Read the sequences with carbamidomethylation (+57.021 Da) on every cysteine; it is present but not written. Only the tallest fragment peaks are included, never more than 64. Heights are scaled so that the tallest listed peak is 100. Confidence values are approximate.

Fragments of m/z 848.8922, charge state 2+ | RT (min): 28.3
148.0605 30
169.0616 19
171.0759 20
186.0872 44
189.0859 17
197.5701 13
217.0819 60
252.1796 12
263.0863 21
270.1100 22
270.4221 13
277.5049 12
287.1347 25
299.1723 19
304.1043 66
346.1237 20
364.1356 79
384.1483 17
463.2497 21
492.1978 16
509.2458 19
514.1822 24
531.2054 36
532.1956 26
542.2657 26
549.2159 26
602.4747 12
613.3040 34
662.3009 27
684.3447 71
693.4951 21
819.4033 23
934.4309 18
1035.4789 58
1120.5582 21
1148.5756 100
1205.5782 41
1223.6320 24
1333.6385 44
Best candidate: ARGGEAAAYSTLGQTDE
Estimated confidence: 0.99
Alternative assignments: none found
Modifications: none; Elemental formula: C69H109N21O29; Calculated mass: 1695.7700 Da; Cleavages seen: 10 of 16; Protein match: Secretogranin-1 (CHGB, P23389); Order not fixed by the main ion series: A1-A6, Y9-S10
Fragment assignments:
148.0605,y1
171.0759,internal ST-18
186.0872,internal GQ
189.0859,internal ST
217.0819,internal TD
263.0863,y2
287.1347,internal GQT
299.1723,internal LGQ
346.1237,y3-18
364.1356,y3
492.1978,y4
509.2458,b11-18^2
531.2054,y5-18
532.1956,y5-17
542.2657,b6
549.2159,y5
613.3040,b7
662.3009,y6
684.3447,b8
934.4309,b10
1035.4789,b11
1148.5756,b12
1205.5782,b13
1333.6385,b14

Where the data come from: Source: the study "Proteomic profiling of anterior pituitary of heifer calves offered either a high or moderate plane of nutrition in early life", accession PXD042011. This one is from Bos taurus. The sample: material: anterior pituitary; time: 21 weeks of age. The digest was prepared with trypsin. For these measurements the instrument was Q Exactive HF and fragmentation was done by HCD.